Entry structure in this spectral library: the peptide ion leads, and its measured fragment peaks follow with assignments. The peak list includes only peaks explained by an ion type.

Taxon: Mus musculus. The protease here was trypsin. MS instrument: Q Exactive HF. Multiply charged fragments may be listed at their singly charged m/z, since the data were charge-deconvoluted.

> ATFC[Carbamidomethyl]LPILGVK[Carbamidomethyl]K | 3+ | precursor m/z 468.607
mz 120.081 intens 100 F immonium
mz 129.103 intens 28 y(1)-H2O+
mz 130.087 intens 6 y(1)-NH3+
mz 133.044 intens 14 C(cam) immonium
mz 145.098 intens 24 a(2)+
mz 147.113 intens 16 y(1)+
mz 155.082 intens 5 b(2)-H2O+
mz 173.093 intens 23 b(2)+
mz 332.230 intens 22 y(2)+
mz 406.275 intens 7 y(7)++
mz 488.321 intens 37 y(4)+
mz 575.266 intens 12 b(5)-H2O+
mz 601.405 intens 46 y(5)+
mz 811.543 intens 49 y(7)+
Probability correct: 90%